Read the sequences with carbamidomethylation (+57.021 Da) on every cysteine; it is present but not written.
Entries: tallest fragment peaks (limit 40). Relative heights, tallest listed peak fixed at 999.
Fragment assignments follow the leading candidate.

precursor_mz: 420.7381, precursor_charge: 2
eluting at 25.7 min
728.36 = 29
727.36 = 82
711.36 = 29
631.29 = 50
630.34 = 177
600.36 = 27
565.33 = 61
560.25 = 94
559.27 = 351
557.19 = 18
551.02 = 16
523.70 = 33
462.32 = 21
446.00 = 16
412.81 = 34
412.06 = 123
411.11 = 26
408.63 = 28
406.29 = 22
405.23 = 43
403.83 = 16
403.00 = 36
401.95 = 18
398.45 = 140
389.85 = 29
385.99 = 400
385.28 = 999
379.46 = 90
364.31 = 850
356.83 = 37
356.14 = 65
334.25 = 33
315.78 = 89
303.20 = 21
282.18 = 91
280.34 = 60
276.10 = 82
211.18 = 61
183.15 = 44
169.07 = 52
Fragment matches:
* 276.10 = y(2) +TR
* 405.23 = y(3) +E
* 462.32 = y(4) +G
* 559.27 = y(5) +P
* 280.34 = y(5)²⁺
* 630.34 = y(6) +A
* 315.78 = y(6)²⁺
* 727.36 = y(7) +P
* 364.31 = y(7)²⁺
* 211.18 = b(2) +IP
* 282.18 = b(3) +A
* 565.33 = b(6) +PGE
* 183.15 = a(2)
* 412.06 = p-H2O²⁺
* 560.25 = y(5) M+1
* 631.29 = y(6) M+1
* 728.36 = y(7) M+1
Putative IDs:
  IPAPGETR (confidence 0.99)
Theoretical neutral mass: 839.4501 Da
Bonds covered: 6 of 7
Neutral mass: 839.462 Da
Residues whose order the peaks leave open: T7-R8

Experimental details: The digest was prepared with trypsin. Instrument and fragmentation method: Orbitrap Fusion, CID. MS2 resolution: low (0.5 m/z tolerance).